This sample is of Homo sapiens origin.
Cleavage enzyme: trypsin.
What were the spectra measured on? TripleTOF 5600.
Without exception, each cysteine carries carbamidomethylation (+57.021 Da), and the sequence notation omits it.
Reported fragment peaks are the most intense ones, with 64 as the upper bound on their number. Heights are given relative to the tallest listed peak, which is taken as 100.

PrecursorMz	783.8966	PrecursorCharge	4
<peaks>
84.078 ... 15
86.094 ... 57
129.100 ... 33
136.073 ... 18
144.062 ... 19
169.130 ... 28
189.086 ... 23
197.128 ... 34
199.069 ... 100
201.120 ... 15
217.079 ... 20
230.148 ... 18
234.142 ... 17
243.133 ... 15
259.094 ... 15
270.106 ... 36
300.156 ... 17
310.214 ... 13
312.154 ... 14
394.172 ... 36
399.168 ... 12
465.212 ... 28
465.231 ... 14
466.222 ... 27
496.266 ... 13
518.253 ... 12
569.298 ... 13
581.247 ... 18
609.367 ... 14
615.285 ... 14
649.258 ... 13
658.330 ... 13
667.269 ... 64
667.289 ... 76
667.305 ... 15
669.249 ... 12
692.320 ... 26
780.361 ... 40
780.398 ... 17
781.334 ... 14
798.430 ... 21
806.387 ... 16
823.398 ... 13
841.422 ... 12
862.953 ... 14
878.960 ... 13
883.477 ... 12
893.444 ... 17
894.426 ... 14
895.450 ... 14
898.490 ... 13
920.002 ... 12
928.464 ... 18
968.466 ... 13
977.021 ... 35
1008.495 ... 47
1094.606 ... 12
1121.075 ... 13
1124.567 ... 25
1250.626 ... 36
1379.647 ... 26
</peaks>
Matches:
1. DTAPVLEGLKEEEITKEEIDILSDACSK - 90%
Modified residues: only the fixed ones
Calculated monoisotopic mass: 3131.5432 Da
Mass error: +4.5 ppm
Intensity explained: 38%
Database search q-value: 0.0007
Protein match: Mitochondrial proton/calcium exchanger protein (LETM1, O95202)
Location: 527-554
Species: Homo sapiens
Observed mass: 3131.557 Da
Explained peaks: 86.094 is imm L/I, 189.086 is a2, 199.069 is b2-H2O, 217.079 is b2, 234.142 is y2, 270.106 is b3-H2O, 300.156 is int. LEG, 310.214 is int. PVL, 394.172 is y3, 465.212 is y4, 466.222 is b5-H2O, 649.258 is y6-H2O, 667.269 is y6, 780.361 is y7, 893.444 is y8, 1379.647 is y12